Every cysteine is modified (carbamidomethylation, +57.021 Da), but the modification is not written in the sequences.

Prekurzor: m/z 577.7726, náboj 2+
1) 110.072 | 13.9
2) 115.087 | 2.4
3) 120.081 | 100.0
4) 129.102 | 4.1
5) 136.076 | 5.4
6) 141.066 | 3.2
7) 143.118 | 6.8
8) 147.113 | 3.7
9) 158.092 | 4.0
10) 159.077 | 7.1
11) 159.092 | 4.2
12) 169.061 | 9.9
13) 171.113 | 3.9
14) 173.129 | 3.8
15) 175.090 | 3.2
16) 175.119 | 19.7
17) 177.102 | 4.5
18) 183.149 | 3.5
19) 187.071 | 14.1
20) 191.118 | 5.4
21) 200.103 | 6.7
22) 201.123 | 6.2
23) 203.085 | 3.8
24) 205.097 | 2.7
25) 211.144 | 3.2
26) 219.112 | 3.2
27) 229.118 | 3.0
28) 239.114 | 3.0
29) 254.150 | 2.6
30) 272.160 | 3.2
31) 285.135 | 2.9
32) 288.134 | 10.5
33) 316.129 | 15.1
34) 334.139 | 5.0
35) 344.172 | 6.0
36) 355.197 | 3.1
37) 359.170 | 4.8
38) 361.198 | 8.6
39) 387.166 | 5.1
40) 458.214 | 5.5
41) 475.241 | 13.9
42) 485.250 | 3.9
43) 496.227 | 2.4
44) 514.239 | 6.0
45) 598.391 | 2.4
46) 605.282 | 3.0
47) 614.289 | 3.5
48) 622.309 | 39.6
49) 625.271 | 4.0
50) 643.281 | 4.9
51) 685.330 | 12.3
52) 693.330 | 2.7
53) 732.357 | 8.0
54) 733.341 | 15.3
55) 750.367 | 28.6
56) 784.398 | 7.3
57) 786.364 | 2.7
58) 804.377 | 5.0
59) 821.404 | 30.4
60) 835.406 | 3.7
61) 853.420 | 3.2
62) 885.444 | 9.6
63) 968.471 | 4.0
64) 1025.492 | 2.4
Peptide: EGFAQFNWR - confident
Modifications: none
Calculated monoisotopic mass: 1153.5305 Da
Precursor mass error: +0.1 ppm
Intensity explained: 68%
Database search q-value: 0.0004
Precursor neutral mass: 1153.531 Da
Order not fixed by the main ion series: none
What each peak is:
120.081: F immonium
158.092: y1-NH3
159.077: a2
159.092: W immonium
169.061: b2-H2O
175.119: y1
177.102: internal-GF-CO
187.071: b2
191.118: internal-FA-CO
200.103: internal-AQ
205.097: internal-GF
219.112: internal-FA
316.129: b3-H2O
334.139: b3
344.172: y2-NH3
361.198: y2
387.166: b4-H2O
458.214: y3-NH3
475.241: y3
605.282: y4-NH3
622.309: y4
733.341: y5-NH3
750.367: y5
804.377: y6-NH3
821.404: y6
968.471: y7
1025.492: y8

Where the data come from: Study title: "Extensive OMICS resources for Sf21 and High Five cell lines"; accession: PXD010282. The study's record names Spodoptera frugiperda and Trichoplusia ni. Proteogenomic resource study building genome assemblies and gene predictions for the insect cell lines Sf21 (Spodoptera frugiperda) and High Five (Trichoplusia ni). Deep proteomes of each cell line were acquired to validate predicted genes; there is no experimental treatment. Conditions of this sample: strain: Sf21; material: cells; extract: tryptic peptides, high pH reversed-phase prefractionated; method: MaxQuant Andromeda peak list, HCD FTMS. Protease: trypsin. Fragment m/z values are singly charged equivalents where a charge could be assigned, and as recorded otherwise.